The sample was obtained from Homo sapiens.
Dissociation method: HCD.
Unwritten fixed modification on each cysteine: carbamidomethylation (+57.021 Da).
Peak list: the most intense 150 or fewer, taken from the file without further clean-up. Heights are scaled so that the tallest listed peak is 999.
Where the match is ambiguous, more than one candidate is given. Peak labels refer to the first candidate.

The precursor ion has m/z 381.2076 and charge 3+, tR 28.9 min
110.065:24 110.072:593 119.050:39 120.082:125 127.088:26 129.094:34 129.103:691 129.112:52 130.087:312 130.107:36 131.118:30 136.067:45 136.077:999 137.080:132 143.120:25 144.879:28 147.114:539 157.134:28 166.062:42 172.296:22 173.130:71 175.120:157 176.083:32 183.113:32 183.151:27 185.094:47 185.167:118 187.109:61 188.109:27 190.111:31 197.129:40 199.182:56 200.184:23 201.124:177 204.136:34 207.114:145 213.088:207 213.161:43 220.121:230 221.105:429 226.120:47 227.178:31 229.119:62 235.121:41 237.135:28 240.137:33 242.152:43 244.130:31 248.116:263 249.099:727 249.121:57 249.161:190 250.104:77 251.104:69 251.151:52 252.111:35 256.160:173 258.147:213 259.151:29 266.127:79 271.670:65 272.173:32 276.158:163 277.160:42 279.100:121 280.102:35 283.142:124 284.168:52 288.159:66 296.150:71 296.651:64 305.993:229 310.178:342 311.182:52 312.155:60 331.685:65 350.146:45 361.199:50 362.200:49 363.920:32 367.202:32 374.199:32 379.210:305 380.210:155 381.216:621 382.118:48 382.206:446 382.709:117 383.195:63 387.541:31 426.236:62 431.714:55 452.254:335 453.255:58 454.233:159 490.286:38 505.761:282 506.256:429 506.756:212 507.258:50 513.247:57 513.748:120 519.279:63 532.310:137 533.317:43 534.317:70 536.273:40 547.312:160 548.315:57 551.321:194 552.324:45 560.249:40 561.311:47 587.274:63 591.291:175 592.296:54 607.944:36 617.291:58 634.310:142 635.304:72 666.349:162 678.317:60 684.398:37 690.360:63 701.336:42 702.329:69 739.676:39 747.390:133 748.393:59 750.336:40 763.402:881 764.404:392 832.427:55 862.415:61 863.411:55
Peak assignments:
147.114 → y1
310.178 → y2
452.254 → y4
551.321 → y5
666.349 → y6
763.402 → y7
242.152 → b2
379.210 → b3
190.111 → b3²⁺
591.291 → b5
296.150 → b5²⁺
690.360 → b6
832.427 → b8
129.103 → y1-H2O
130.087 → y1-NH3
505.761 → y9-H2O²⁺
506.256 → y9-NH3²⁺
361.199 → b3-H2O
185.094 → int PD-CO
213.088 → int PD
235.121 → int HP
266.127 → int QH
312.155 → int PDV
350.146 → int HPD
383.195 → int PDVA
454.233 → int PDVAA
110.072 → Imm-H
136.077 → Imm-Y
130.107 → y1-H2O+i
137.080 → Imm-Y+i
311.182 → y2+i
380.210 → b3+i
453.255 → y4+i
506.756 → y9-NH3²⁺+i
507.258 → y9-NH3²⁺+2i
552.324 → y5+i
592.296 → b5+i
764.404 → y7+i
What it could be:
1) LQHPDVAAYK (high)
Molecular formula: C52H80N14O15
Calculated monoisotopic mass: 1140.5928 Da
Precursor error: +7.2 ppm
Matched intensity: 49%
Cleavages seen: 7 of 9